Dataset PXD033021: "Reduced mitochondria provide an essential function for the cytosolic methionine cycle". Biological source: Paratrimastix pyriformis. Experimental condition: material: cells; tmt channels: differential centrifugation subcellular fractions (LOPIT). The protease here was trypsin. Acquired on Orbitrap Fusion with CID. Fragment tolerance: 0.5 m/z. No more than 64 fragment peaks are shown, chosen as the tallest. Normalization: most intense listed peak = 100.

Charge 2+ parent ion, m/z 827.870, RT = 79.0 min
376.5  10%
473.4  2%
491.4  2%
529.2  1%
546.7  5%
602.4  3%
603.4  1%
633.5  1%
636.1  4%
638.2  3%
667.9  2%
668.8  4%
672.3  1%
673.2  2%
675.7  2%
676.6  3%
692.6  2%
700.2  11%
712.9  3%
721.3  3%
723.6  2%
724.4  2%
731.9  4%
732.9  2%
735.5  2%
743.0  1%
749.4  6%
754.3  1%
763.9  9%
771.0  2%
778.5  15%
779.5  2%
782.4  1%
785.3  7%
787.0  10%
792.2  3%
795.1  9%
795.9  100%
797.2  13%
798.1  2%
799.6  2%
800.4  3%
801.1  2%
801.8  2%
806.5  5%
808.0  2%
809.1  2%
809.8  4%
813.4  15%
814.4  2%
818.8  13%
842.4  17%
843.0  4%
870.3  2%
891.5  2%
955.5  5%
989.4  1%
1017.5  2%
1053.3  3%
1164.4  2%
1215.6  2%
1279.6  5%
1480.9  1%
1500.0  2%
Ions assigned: 376.5 [y1]; 638.2 [y3]; 842.4 [y5]; 955.5 [y6]; 668.8 [y9++]; 700.2 [b5]; 813.4 [b6]; 1279.6 [b10]; 473.4 [y2-H2O]; 602.4 [y8-H2O++]; 795.1 [b6-H2O]; 818.8 [prec-H2O++]; 814.4 [b6 isotope]
Best match: [Acetyl]-M[Oxidation]EDEHLGFM[Oxidation]DK[TMT6plex]
Confidence: secure, 99%
Alternatives: nothing close
Molecular formula: C67[13C]4H108N15[15N]O25S2 | Matched intensity: 28% | Cleavages seen: 5 of 10 | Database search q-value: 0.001 | Protein match: BAR domain (PAPYR_4423, A0ABQ8UKC2) | Protein's organism: Paratrimastix pyriformis | Measured neutral mass: 1653.725 Da | Residues the ladder does not order: M1-E2, D3-H5, G7-F8, M9-D10